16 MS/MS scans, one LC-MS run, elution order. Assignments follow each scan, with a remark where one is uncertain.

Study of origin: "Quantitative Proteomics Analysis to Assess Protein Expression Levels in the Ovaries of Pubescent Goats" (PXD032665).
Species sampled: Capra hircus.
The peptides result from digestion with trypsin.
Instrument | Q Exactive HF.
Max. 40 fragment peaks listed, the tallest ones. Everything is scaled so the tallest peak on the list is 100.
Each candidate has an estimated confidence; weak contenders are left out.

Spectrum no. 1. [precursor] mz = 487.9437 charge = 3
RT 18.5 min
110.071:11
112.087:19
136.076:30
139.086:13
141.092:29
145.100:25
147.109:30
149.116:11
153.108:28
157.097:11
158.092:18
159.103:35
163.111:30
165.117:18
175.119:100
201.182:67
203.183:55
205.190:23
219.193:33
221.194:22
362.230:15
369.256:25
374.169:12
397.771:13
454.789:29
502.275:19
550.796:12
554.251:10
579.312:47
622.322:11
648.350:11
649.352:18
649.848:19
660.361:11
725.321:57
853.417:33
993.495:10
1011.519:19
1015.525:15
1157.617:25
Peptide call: [+304.2054]-K[+304.2054]GNYSER (50%); something else (50%)
Identified fragments: 175.119 -> y_1 | 554.251 -> y_4 | 725.321 -> y_6 | 369.256 -> b_1++ | 397.771 -> b_2++ | 454.789 -> b_3++ | 158.092 -> y_1-NH3 | 374.169 -> y_3-NH3 | 112.087 -> imm R-NH3 | 136.076 -> imm Y

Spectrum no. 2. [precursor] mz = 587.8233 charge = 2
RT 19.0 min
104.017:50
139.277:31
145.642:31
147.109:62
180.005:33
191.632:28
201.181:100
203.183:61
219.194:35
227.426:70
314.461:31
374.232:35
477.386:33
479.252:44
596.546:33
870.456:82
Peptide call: no peptide assigned

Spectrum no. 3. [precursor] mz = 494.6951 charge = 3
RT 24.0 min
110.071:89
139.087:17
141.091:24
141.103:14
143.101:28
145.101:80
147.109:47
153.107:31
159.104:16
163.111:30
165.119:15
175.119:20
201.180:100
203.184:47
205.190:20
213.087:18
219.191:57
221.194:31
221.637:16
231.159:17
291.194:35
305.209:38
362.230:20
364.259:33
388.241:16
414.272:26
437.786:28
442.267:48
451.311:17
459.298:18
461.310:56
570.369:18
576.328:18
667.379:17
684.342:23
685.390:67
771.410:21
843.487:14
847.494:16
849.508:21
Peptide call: no peptide assigned

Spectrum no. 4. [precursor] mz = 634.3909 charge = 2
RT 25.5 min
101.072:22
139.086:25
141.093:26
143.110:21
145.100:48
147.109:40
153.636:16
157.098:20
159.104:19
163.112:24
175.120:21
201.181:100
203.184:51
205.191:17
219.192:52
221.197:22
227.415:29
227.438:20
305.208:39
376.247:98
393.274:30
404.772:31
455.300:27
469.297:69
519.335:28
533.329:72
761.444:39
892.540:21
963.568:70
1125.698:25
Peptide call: no reliable match

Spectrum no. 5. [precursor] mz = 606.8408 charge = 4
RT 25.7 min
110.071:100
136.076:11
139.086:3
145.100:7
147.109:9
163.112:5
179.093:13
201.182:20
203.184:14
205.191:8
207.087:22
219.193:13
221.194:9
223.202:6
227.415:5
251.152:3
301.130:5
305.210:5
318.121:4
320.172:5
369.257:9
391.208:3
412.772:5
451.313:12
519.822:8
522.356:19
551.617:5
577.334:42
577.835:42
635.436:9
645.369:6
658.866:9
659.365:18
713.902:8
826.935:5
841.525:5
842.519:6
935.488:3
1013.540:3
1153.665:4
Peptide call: no peptide assigned

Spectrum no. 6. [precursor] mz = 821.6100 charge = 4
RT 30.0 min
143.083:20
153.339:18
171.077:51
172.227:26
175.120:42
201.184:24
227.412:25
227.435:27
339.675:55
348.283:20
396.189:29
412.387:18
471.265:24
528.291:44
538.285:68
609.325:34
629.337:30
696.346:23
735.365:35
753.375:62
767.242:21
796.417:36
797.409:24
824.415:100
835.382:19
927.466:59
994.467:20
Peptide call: no confident match

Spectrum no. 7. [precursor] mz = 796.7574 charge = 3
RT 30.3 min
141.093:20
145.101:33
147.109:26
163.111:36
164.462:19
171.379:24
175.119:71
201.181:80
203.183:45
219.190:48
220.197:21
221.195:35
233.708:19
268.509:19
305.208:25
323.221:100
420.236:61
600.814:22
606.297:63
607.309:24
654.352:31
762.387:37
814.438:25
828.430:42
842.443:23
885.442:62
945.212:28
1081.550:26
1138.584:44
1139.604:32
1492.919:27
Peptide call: no reliable match

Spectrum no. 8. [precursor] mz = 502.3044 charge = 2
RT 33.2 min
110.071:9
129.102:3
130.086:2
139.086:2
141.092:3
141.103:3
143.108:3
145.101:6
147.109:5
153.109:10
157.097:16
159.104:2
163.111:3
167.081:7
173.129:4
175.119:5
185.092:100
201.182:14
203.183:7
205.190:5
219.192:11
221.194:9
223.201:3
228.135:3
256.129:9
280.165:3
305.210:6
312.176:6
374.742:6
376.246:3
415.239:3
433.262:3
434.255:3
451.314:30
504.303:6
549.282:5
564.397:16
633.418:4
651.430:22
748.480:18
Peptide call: [+42.0106]-AAAPSLK[+304.2054] (75%); something else (25%)
Identified fragments: 451.314 -> y_1 | 564.397 -> y_2 | 651.430 -> y_3 | 748.480 -> y_4 | 374.742 -> y_4++ | 185.092 -> b_2 | 256.129 -> b_3 | 633.418 -> y_3-H2O | 167.081 -> b_2-H2O | 157.097 -> a_2 | 228.135 -> a_3 | 305.210 -> cleaved tag

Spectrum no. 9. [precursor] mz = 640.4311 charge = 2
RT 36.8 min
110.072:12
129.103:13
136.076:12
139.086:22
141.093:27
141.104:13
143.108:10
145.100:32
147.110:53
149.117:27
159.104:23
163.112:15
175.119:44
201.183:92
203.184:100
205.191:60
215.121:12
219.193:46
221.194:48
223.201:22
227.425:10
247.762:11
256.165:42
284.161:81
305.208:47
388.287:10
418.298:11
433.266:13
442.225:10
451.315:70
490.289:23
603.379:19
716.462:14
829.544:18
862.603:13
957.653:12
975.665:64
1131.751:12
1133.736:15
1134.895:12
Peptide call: none found

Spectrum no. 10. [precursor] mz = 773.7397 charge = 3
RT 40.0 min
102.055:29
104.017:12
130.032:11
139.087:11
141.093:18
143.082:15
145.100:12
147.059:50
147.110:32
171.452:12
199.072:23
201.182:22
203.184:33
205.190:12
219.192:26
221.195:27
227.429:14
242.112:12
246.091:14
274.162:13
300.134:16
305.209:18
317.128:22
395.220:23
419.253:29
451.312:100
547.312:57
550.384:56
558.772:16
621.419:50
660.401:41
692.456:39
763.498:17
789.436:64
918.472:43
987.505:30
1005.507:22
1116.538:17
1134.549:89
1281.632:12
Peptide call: unassigned

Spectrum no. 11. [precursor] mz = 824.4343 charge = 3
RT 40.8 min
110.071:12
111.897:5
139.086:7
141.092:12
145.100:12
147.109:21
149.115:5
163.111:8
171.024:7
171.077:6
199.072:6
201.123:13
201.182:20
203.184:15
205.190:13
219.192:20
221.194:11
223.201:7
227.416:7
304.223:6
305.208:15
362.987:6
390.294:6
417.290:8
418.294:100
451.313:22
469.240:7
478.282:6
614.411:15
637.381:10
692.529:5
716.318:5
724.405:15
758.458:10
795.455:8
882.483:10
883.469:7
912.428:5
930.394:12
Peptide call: [+304.2054]-LPVGSQC[+57.0215]SVDLESASGEK[+304.2054] (90%)
Identified fragments: 451.313 -> y_1 | 637.381 -> y_3 | 724.405 -> y_4 | 795.455 -> y_5 | 882.483 -> y_6 | 418.294 -> b_1 | 614.411 -> b_3 | 758.458 -> b_5 | 390.294 -> a_1 | 469.240 -> int. PVGSQ | 305.208 -> cleaved tag

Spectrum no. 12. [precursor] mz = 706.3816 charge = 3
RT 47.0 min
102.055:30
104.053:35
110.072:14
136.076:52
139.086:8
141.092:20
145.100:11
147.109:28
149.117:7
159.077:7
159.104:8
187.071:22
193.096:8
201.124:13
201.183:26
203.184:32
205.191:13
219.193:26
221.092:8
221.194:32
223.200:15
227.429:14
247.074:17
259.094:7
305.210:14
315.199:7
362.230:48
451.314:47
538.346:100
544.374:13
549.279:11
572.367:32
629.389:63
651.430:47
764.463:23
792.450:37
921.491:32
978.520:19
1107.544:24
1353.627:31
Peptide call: [+304.2054]-GPLGYEGEMDIISK[+304.2054] (99%)
Identified fragments: 451.314 -> y_1 | 538.346 -> y_2 | 651.430 -> y_3 | 362.230 -> b_1 | 572.367 -> b_3 | 629.389 -> b_4 | 792.450 -> b_5 | 921.491 -> b_6 | 978.520 -> b_7 | 1107.544 -> b_8 | 1353.627 -> b_10 | 544.374 -> a_3 | 159.077 -> int. EG-CO | 187.071 -> int. EG | 193.096 -> int. GY-CO | 201.124 -> int. IS | 221.092 -> int. GY | 247.074 -> int. MD | 102.055 -> imm E | 104.053 -> imm M | 136.076 -> imm Y | 305.210 -> cleaved tag

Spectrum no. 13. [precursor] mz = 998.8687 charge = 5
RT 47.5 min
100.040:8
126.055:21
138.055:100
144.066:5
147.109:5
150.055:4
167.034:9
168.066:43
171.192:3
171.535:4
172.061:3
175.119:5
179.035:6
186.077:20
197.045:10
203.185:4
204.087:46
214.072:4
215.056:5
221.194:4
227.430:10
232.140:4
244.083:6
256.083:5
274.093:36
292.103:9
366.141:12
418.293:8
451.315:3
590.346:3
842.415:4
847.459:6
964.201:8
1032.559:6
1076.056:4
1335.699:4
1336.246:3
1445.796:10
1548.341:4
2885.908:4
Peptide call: unknown

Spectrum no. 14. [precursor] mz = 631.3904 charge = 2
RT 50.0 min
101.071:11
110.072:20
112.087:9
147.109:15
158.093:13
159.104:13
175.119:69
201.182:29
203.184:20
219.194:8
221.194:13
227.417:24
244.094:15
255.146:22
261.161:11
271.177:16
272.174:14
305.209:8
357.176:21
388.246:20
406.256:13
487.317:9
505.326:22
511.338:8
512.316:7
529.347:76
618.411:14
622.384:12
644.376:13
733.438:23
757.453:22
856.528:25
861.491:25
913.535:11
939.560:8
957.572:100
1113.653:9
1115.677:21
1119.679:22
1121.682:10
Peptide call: unassigned

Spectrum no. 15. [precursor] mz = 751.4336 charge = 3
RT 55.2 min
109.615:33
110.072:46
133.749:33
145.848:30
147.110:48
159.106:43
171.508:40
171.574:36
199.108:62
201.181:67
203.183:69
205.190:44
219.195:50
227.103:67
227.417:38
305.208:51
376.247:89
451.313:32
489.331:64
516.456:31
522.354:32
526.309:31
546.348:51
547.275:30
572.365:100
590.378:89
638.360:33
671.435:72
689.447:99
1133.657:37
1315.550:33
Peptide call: not identified

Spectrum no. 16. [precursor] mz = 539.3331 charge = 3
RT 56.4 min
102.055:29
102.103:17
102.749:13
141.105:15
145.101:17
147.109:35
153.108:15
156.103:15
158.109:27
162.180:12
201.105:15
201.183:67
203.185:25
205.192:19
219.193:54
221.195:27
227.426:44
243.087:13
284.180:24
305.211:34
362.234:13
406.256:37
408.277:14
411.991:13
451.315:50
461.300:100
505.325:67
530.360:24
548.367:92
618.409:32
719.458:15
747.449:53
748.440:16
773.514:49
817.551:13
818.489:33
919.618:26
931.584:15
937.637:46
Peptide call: [+304.2054]-TVLEALFSK[+304.2054] (95%)
Identified fragments: 451.315 -> y_1 | 406.256 -> b_1 | 505.325 -> b_2 | 618.409 -> b_3 | 747.449 -> b_4 | 818.489 -> b_5 | 719.458 -> a_4 | 102.055 -> imm E | 305.211 -> cleaved tag